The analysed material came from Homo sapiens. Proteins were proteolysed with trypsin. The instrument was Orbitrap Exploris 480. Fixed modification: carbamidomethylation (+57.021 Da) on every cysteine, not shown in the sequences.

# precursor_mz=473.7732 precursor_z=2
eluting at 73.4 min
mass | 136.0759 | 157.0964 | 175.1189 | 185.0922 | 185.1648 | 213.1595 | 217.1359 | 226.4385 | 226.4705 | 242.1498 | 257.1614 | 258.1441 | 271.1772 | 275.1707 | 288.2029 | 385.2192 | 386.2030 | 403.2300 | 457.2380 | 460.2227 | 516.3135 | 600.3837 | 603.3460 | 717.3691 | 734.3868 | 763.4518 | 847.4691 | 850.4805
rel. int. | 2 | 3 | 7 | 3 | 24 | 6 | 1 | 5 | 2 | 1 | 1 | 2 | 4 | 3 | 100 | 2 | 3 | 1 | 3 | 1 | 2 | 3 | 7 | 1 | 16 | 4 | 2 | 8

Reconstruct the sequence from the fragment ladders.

The precursor, m/z 473.7732 with charge state 2+, has neutral mass 945.532 Da.

The y ladder begins at 19.018 (water plus a proton) and is read from the C-terminus:
y2 275.1707: +256.1529 = possibly K + Q (order not shown)
y3 403.2300: +128.0593 = Q
y4 516.3135: +113.0835 = L/I
y5 603.3460: +87.0325 = S
y6 734.3868: +131.0408 = M
y7 847.4691: +113.0823 = L/I
Delta (MH+ - last y): 99.07 = V

These singly charged ions give only part of the sequence: VLMSLQ[gap 256.1529]. L = Leu or Ile.

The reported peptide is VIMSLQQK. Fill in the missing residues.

QK accounts for the 256.1529 gap (calc. 256.154).
Its calculated mass is 945.532 Da, and the precursor gives 945.532.

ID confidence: confident
Identified fragments: 185.1648 = a2; 213.1595 = b2; 257.1614 = y2-H2O; 258.1441 = y2-NH3; 275.1707 = y2; 385.2192 = y3-H2O; 386.2030 = y3-NH3; 403.2300 = y3; 457.2380 = int SLQQ; 460.2227 = int MSLQ; 516.3135 = y4; 603.3460 = y5; 734.3868 = y6; 847.4691 = y7